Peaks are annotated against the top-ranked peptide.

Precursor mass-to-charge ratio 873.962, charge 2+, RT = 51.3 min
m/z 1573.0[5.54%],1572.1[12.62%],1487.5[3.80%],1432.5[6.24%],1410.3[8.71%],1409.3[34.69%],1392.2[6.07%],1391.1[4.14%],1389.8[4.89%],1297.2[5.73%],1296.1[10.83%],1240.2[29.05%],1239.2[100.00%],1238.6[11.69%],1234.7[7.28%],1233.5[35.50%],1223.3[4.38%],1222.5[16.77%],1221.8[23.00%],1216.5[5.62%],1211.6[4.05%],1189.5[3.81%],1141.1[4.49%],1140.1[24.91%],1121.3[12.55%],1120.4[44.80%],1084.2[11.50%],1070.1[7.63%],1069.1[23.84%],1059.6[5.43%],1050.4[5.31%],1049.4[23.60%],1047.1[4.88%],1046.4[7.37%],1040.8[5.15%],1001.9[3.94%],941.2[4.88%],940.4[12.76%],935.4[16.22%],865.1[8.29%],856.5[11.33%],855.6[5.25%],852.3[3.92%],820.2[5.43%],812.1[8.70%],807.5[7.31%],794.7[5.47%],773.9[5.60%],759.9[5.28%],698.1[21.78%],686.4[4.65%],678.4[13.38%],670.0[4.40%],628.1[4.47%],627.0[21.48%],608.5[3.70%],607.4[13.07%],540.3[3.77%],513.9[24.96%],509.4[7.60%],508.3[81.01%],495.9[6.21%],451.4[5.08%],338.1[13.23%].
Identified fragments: 338.1 y(2) +YR, 508.3 y(4) +GL, 607.4 y(5) +V, 678.4 y(6) +A, 935.4 y(9) +GAE, 1049.4 y(10) +N, 1120.4 y(11) +A, 1233.5 y(12) +I, 1389.8 y(14) +GV, 759.9 y(15)++ +E, 513.9 b(5), 627.0 b(6) +I, 698.1 b(7) +A, 812.1 b(8) +N, 940.4 b(10) +GA, 1239.2 b(13) +EAV, 1409.3 b(15) +GL, 1216.5 y(12)-NH3, 495.9 b(5)-H2O, 852.3 b(9)-NH3, 1222.5 b(13)-NH3, 865.1 precursor-H2O++, 509.4 y(4) isotope, 608.5 y(5) isotope, 628.1 b(6) isotope, 941.2 b(10) isotope, 1050.4 y(10) isotope, 1121.3 y(11) isotope, 1234.7 y(12) isotope, 1240.2 b(13) isotope, 1410.3 b(15) isotope
Proposed peptide: DLEGVIANGAEAVGLYR (very strong, 99%)
PTMs: none; Chemical formula: C76H123N21O26; Calculated mass: 1745.8948 Da; Intensity explained: 70%; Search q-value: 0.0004; Neutral mass: 1745.909 Da

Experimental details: Derived from Trichococcus patagoniensis. The sample: strain: DSM 18806T; material: cells; treatment: growth at 30 °C; extract: French press lysate, in-gel tryptic digest; fraction: gel slice a. Digestion of the proteins employed trypsin. Mass spectrometer LTQ Orbitrap, fragmentation CID. Expect fragment mass errors of up to 0.5 m/z.